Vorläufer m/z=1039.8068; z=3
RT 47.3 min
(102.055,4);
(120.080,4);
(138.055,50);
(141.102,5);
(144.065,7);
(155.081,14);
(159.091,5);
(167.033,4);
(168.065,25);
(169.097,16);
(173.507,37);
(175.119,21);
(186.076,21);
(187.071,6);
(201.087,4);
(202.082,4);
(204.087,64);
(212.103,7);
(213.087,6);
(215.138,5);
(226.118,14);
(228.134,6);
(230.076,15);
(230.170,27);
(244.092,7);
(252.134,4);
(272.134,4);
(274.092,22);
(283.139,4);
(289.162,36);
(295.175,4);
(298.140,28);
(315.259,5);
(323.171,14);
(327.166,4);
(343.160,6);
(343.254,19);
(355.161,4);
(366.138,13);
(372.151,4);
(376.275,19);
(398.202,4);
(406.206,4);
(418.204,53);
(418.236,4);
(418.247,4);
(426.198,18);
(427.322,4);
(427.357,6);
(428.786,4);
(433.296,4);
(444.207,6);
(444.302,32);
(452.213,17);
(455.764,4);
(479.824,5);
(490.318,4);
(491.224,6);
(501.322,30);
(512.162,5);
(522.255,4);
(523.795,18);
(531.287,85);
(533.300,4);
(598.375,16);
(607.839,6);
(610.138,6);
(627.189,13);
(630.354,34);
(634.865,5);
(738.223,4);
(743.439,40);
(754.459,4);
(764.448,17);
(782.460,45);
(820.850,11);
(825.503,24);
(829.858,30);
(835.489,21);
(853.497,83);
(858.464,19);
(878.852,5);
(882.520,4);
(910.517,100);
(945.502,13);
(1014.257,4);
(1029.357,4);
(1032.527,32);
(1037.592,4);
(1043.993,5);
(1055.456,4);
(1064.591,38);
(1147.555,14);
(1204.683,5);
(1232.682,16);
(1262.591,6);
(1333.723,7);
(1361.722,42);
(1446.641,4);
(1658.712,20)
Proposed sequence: [TMT6plex]-LTGPPSAGPGPAEPDS[Phospho]DDDSSDLVIENR (prob. 0.99)
Modified residues: a TMT 6/10/11-plex tag on the N-terminus and phosphorylation on S16 | Formula: C124[13C]4H203N33[15N]O54P | Calculated monoisotopic mass: 3116.4026 Da | Error: -1.3 ppm | Source protein: Partitioning defective 6 homolog alpha (PARD6A, Q9NPB6) | Position in protein: 263-290
Annotation: 175.119 = y1 | 289.162 = y2 | 418.204 = y3 | 531.287 = y4 | 630.354 = y5 | 743.439 = y6 | 858.464 = y7 | 945.502 = y8 | 1032.527 = y9 | 1147.555 = y10 | 1262.591 = y11 | 878.852 = y15++ | 343.254 = b1 | 444.302 = b2 | 501.322 = b3 | 598.375 = b4 | 782.460 = b6 | 853.497 = b7 | 910.517 = b8 | 1064.591 = b10 | 1232.682 = b12 | 1361.722 = b13 | 272.134 = y2-NH3 | 1446.641 = y13-H3PO4 | 1658.712 = y15-H3PO4 | 829.858 = y15-H3PO4++ | 1055.456 = y20-H3PO4++ | 764.448 = b6-H2O | 835.489 = b7-H2O | 315.259 = a1 | 825.503 = a7 | 882.520 = a8 | 1204.683 = a12 | 1333.723 = a13 | 141.102 = internal-PA-CO | 155.081 = internal-GP | 169.097 = internal-PA | 201.087 = internal-AE | 212.103 = internal-GPG | 213.087 = internal-PD | 226.118 = internal-AGP | 244.092 = internal-EN | 252.134 = internal-GPP | 283.139 = internal-AGPG | 298.140 = internal-PAE | 323.171 = internal-PGPA | 355.161 = internal-GPAE | 452.213 = internal-PGPAE | 610.138 = internal-PDS[Phospho]DD | 102.055 = immonium E | 230.170 = cleaved tag

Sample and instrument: The sample was taken from Homo sapiens. Experimental condition: material: pituitary tumour tissue; clinical group: non-functioning pituitary tumour; extract: TiO2 phosphopeptide enrichment; tmt channels: non-invasive/non-recurrent (126), invasive (127, 129), recurrent (130); fraction: bRPLC fraction 11. Peptides were generated by digestion with trypsin. Spectra from LTQ Orbitrap, fragmentation method HCD.